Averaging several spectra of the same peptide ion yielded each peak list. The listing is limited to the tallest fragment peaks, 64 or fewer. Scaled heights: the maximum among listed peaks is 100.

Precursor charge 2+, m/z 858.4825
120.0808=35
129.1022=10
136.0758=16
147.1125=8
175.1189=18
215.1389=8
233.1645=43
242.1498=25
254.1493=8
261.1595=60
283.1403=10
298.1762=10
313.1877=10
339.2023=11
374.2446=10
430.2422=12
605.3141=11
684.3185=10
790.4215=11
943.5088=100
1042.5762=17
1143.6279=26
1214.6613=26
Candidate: FLLQATVPLQSEELK
Est. probability: 99%
PTMs: none
Molecular formula: C79H130N18O24
Intensity explained: 83%
Bond coverage: 8 of 14
Protein: Uncharacterized fimbrial chaperone YhcA (yhcA, P28722)
Species: Escherichia coli
Labelled peaks:
120.0808=35 "imm. F"
129.1022=10 "y1-18"
136.0758=16 "?"
147.1125=8 "y1"
175.1189=18 "?"
215.1389=8 "?"
233.1645=43 "a2"
242.1498=25 "int(LQ)"
254.1493=8 "?"
261.1595=60 "b2"
283.1403=10 "?"
298.1762=10 "int(TVP)"
313.1877=10 "int(LQA)"
339.2023=11 "int(PLQ)"
374.2446=10 "b3"
430.2422=12 "?"
605.3141=11 "y5"
684.3185=10 "int(PLQSEE)"
790.4215=11 "?"
943.5088=100 "y8"
1042.5762=17 "y9"
1143.6279=26 "y10"
1214.6613=26 "y11"

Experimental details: This sample is of Escherichia coli origin. Fragmentation was carried out by HCD.